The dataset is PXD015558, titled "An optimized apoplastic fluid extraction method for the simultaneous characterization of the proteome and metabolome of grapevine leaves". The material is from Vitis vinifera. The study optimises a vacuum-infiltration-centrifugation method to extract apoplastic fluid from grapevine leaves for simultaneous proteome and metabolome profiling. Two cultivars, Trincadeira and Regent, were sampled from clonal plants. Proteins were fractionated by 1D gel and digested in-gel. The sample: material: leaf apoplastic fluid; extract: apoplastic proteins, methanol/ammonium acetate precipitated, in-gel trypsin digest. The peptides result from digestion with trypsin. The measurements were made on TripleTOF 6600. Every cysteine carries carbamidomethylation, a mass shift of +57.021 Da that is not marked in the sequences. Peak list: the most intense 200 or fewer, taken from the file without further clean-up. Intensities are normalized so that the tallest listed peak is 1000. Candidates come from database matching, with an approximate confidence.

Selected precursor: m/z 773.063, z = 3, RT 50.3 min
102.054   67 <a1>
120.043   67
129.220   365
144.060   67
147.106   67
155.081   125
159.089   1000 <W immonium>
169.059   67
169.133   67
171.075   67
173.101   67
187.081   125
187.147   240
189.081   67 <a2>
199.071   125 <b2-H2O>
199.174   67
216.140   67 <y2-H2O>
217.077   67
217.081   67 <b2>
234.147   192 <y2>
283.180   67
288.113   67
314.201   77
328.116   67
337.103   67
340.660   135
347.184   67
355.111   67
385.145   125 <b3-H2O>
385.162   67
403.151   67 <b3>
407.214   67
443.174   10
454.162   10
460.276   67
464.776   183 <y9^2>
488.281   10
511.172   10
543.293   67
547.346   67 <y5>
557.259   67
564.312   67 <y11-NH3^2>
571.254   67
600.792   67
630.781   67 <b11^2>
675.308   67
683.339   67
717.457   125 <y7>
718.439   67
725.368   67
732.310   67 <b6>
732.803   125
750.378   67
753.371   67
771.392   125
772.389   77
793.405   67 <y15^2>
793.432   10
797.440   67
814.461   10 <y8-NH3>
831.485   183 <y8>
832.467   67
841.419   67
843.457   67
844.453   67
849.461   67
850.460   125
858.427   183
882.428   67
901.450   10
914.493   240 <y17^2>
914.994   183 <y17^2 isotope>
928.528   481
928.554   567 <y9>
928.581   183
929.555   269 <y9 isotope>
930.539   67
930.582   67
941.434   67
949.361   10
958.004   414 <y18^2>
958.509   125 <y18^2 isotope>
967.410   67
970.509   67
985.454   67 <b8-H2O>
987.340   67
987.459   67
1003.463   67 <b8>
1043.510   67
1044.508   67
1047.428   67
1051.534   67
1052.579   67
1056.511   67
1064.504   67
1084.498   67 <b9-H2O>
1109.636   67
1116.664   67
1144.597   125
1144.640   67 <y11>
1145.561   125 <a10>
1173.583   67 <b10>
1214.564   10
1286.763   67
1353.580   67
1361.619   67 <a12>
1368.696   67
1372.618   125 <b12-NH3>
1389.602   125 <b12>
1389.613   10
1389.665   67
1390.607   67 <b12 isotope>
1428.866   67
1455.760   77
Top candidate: ESWSEIDRVASEPNGLSILSK
Reliability: 0.85
Alternative assignments: ESWSEIDRVASEPNGISILSK (prob. 0.10)
I/L variants: identical fragment masses.
Calculated monoisotopic mass: 2316.1598 Da
Share of listed intensity explained: 45%
Neutral mass: 2316.167 Da